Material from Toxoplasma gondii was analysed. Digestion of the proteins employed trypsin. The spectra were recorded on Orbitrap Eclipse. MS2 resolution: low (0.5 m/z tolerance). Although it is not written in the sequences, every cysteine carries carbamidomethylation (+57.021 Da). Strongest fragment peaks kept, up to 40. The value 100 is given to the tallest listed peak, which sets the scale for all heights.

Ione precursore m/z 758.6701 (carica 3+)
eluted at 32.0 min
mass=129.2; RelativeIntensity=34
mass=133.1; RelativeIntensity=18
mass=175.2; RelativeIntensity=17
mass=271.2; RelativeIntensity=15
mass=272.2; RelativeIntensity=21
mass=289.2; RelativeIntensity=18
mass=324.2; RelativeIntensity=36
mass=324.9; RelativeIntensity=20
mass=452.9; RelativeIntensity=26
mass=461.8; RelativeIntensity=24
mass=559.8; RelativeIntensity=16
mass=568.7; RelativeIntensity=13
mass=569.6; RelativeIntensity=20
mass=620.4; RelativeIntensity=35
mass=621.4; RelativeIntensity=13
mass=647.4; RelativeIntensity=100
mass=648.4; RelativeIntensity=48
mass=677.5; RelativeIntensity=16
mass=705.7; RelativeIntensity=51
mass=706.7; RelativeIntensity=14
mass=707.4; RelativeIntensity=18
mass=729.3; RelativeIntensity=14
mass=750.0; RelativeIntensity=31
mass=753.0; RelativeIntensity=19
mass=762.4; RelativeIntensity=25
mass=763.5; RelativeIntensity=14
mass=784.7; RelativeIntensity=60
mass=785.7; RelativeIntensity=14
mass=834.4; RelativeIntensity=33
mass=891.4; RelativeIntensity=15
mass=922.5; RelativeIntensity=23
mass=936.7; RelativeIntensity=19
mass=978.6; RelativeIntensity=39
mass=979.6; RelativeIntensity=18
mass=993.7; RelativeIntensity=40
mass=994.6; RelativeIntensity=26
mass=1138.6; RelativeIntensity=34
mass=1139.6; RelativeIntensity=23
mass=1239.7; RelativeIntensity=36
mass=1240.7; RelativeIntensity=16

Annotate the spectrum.
y1 (175.2), y5 (647.4), y5++ (324.2), y6 (762.4), y7 (891.4), y8 (978.6), y9 (1138.6), y10 (1239.7), y10++ (620.4), y12++ (705.7), y14++ (784.7), y15++ (834.4), y18++ (993.7), b2 (289.2), b6 (707.4), b9 (922.5), b9++ (461.8), b11++ (568.7), b2-H2O (271.2), b2-NH3 (272.2), b11-H2O++ (559.8), a1 (133.1), p-H2O+++ (753.0), y5 isotope (648.4), y6 isotope (763.5), y8 isotope (979.6), y9 isotope (1139.6), y10 isotope (1240.7)

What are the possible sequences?
CKDGFVGTGLTCSEDPCSKR
Probability: 0.99